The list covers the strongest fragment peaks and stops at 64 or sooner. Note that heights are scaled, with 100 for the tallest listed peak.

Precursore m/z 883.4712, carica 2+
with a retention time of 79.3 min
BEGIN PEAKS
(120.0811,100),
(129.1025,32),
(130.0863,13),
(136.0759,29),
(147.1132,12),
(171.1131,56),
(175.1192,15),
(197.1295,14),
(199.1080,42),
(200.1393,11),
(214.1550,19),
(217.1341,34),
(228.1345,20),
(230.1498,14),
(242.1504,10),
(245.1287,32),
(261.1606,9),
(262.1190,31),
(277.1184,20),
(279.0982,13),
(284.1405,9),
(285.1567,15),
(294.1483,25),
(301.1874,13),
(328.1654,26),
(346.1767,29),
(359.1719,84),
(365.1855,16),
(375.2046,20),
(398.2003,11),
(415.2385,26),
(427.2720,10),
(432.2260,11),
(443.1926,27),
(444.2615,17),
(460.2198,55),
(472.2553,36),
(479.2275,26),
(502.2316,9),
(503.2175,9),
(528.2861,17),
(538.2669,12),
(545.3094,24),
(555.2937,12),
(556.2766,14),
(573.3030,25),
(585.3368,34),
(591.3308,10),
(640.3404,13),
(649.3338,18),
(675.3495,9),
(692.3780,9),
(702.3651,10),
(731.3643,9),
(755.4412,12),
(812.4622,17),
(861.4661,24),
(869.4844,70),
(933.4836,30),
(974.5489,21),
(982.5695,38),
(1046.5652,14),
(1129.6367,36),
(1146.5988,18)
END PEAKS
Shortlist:
* TPFNLFLGGGLGLNAM[Oxidation]K, secure, 99%
Mods: oxidation on M16
Monoisotopic mass: 1764.9233 Da
Precursor mass error: +2.6 ppm
Intensity explained: 70%
Bond coverage: 11 of 16
Fragment annotation: 120.08 = imm F, 129.10 = y1-H2O, 130.09 = y1-NH3, 147.11 = y1, 171.11 = a2, 199.11 = b2, 228.13 = LGG internal, 230.15 = y2-CH4SO, 277.12 = y2-NH3, 285.16 = GLN internal, 294.15 = y2, 301.19 = y3-CH4SO, 328.17 = b3-H2O, 346.18 = b3, 359.17 = PFN internal, 365.19 = y3, 375.20 = FNL internal, 432.23 = a4, 443.19 = b4-NH3, 460.22 = b4, 472.26 = PFNL internal, 479.23 = y4, 545.31 = a5, 555.29 = b5-H2O, 556.28 = b5-NH3, 573.30 = b5, 585.34 = y6-CH4SO, 649.33 = y6, 702.37 = b6-H2O, 755.44 = y8-CH4SO, 812.46 = y9-CH4SO, 869.48 = y10-CH4SO, 933.48 = y10, 982.57 = y11-CH4SO, 1046.57 = y11, 1129.64 = y12-CH4SO

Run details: The sample was prepared from Treponema denticola ATCC 35405. SDS-PAGE for 6 min, in-gel trypsin digestion, Orbitrap (Q Exactive) LC-MS/MS, label-free quantification with MaxQuant. Sample details: strain: ATCC 35405. Proteolytic enzyme: trypsin. Instrument: Q Exactive, HCD.